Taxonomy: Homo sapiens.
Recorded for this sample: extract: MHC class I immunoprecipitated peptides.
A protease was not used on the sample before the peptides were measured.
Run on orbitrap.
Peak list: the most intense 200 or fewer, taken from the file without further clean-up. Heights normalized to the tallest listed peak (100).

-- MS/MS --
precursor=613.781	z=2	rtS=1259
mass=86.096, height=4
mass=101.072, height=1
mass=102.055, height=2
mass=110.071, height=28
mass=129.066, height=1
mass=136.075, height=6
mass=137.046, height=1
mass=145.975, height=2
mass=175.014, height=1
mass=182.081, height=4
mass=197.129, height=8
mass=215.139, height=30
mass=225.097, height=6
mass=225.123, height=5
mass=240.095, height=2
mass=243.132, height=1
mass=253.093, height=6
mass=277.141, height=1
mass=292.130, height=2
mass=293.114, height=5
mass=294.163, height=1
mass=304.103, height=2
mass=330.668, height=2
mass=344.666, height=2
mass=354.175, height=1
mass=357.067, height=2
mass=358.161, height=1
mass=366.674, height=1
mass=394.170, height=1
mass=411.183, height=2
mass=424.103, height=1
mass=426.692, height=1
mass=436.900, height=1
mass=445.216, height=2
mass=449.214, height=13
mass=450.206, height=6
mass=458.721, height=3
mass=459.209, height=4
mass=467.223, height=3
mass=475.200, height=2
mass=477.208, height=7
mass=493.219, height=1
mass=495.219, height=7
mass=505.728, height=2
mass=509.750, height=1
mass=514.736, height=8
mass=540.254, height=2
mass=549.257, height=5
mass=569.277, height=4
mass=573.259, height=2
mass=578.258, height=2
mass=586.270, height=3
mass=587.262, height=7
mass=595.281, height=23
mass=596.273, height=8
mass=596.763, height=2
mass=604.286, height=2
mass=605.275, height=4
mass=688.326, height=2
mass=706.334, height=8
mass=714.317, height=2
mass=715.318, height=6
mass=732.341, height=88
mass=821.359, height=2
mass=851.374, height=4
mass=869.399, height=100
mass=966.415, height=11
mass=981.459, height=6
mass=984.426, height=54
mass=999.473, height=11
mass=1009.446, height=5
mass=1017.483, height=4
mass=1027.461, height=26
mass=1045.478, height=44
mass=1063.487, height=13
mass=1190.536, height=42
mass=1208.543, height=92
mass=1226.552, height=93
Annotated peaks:
| m/z | ion |
|---|---|
| 86.096 | immonium L/I |
| 101.072 | immonium Q |
| 102.055 | a(1) |
| 110.071 | immonium H |
| 136.075 | immonium Y |
| 182.081 | y(1) |
| 215.139 | a(2) |
| 225.097 | internal DH-CO |
| 225.123 | b(2)-H2O |
| 243.132 | b(2) |
| 253.093 | internal DH |
| 292.130 | y(2)-H2O |
| 293.114 | y(2)-NH3 |
| 358.161 | b(3) |
| 366.674 | y(5)^2+ |
| 426.692 | y(6)-NH3^2+ |
| 450.206 | b(7)-H2O^2+ |
| 467.223 | a(4) |
| 477.208 | b(4)-H2O |
| 495.219 | b(4) |
| 540.254 | y(8)-H2O^2+ |
| 549.257 | y(8)^2+ |
| 578.258 | y(4)-NH3 |
| 595.281 | y(4) |
| 715.318 | y(5)-NH3 |
| 732.341 | y(5) |
| 869.399 | y(6) |
| 966.415 | y(7)-H2O |
| 984.426 | y(7) |
| 1017.483 | a(8) |
| 1027.461 | b(8)-H2O |
| 1045.478 | b(8) |
| 1226.552 | precursor |
Rank 1: EIDHHREQY
Reliability: 99%
Chemical formula: C52H75N17O18
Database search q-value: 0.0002
Observed mass: 1225.547 Da
Residues the ladder does not order: R6-Q8